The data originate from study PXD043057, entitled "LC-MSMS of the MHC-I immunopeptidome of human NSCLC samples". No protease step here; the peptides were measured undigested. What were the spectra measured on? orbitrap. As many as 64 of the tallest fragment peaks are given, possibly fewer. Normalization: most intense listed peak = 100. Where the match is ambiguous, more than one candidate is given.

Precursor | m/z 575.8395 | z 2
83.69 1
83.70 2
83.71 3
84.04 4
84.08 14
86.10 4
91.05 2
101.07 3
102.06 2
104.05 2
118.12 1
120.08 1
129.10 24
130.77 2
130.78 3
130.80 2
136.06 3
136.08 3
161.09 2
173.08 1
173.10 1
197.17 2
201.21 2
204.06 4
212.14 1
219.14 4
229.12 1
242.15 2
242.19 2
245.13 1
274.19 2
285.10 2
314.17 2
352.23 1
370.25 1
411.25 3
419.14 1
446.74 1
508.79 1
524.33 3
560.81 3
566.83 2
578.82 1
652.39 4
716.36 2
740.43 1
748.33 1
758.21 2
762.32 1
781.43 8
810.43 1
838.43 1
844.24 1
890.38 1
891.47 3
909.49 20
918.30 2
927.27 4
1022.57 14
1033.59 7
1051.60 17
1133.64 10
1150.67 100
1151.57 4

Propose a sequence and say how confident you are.
KLQEQIHRV (prob. 99%)

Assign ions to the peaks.
1150.67 is p, 909.49 is y7, 84.08 is imm(K-NH3), 1022.57 is y8, 781.43 is y6, 1033.59 is b8, 86.10 is imm(L/I), 652.39 is y5, 84.04 is imm(E-H2O), 411.25 is y3, 524.33 is y4, 101.07 is imm(Q), 274.19 is y2, 566.83 is p-H2O++, 102.06 is imm(E), 242.19 is b2, 446.74 is y7-NH3++, 508.79 is b8-NH3++, 740.43 is b6, 352.23 is b3-H2O, 370.25 is b3

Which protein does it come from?
Zinc finger C3H1 domain-containing protein (ZFC3H1, O60293), residues 891 to 899.

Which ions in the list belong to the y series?
y2, y3, y4, y5, y6, y7 and y8.